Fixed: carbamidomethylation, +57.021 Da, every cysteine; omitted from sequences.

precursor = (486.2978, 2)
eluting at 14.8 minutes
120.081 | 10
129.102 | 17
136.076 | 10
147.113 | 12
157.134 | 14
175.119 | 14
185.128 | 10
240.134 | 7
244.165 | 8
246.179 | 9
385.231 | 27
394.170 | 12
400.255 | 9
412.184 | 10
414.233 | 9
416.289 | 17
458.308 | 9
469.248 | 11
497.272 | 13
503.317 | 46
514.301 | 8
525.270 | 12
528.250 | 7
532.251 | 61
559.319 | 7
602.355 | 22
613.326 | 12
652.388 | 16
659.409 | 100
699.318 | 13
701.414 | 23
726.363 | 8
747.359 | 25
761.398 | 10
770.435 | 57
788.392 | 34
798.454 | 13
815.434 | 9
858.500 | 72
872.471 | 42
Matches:
- IAQGVSGIVK, 99%
Modified residues: none | Chemical formula: C43H78N12O13 | Calculated mass: 970.5811 Da | Precursor mass error: -0.1 ppm | Share of listed intensity explained: 48% | Bond coverage: 8 of 9 | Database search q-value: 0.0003 | Order not shown by the fragments: G4-V5
What each peak is: y(1)-H2O = 129.102, y(1) = 147.113, a(2) = 157.134, b(2) = 185.128, y(2) = 246.179, y(8)-H2O²⁺ = 385.231, y(4) = 416.289, y(5) = 503.317, b(7) = 613.326, y(7) = 659.409, y(8)-NH3 = 770.435, y(9) = 858.500

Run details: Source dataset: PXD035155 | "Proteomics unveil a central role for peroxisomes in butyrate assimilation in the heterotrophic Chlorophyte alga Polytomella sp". The sample was taken from Polytomella sp. SAG 198.80. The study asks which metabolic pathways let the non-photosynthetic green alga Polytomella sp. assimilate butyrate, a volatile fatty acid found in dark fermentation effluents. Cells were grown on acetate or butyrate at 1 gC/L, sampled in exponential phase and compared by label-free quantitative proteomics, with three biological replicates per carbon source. Sample details: strain: SAG 198.80; material: cells; medium: HBP medium with butyrate (1 gC/L); time: exponential growth phase. Protease for the digest: trypsin. Data acquired on Q Exactive HF.